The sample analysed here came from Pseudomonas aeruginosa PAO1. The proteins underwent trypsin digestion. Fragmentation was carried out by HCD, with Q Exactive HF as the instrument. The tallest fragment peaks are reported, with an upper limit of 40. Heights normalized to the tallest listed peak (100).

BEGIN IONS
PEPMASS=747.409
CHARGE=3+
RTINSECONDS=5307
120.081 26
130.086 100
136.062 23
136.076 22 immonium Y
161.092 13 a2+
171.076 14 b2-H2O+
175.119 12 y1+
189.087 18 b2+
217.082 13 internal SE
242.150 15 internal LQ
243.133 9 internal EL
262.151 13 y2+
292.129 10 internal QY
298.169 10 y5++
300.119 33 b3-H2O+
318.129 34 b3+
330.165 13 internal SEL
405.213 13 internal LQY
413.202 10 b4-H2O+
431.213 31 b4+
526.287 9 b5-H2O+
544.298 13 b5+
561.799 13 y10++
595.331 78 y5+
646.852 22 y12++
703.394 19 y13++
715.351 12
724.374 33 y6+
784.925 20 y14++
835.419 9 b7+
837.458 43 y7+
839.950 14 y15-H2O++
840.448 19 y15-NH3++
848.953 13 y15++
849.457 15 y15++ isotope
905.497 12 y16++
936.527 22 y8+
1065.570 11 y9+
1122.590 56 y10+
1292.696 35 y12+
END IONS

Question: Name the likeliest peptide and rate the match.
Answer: TSELLQYIGIGEVLEPHVSR
Confidence: 90%
Other contenders: none in contention

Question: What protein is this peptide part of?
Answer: Putative 2C-like protein phosphatase (PA4673.14, C6JW52), residues 184 to 203.